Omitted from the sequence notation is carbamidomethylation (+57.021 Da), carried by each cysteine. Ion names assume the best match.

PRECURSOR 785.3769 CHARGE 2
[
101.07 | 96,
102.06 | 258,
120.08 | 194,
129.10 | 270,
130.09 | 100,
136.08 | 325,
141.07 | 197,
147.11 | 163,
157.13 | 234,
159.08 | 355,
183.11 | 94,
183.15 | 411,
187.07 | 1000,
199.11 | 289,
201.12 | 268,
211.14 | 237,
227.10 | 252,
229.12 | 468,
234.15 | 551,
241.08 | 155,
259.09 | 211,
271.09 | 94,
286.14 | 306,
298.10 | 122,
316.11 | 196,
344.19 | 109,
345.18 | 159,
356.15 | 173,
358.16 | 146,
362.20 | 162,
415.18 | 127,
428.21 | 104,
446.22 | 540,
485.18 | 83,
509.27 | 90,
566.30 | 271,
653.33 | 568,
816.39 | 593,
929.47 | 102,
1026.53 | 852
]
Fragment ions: Q immonium 101.07 | E immonium 102.06 | F immonium 120.08 | y1-H2O 129.10 | y1-NH3 130.09 | Y immonium 136.08 | y1 147.11 | a2 159.08 | internal-PI-CO 183.15 | b2 187.07 | internal-EP-CO 199.11 | internal-EV-CO 201.12 | internal-PI 211.14 | internal-EP 227.10 | internal-EV 229.12 | y2 234.15 | internal-EE-H2O 241.08 | internal-EE 259.09 | b3 286.14 | y3-H2O 344.19 | y3-NH3 345.18 | internal-EEP 356.15 | internal-EVE 358.16 | y3 362.20 | b4 415.18 | y4 509.27 | y5 566.30 | y6 653.33 | y7 816.39 | y8 929.47 | y9 1026.53
Sequences that fit:
- GEVEEPIYSGFQSK [very high, 99%]
Mods: none
Molecular formula: C70H104N16O25
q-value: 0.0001
Source protein: Spermidine/putrescine import ATP-binding protein PotA (potA, A0AA87NQY8)
Order taken from the database: G1-E2

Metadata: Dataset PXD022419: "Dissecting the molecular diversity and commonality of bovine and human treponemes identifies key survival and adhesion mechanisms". The sample: organism: Treponema sp. T19; material: cell pellet. Proteins were digested with trypsin. Data were collected on Q Exactive.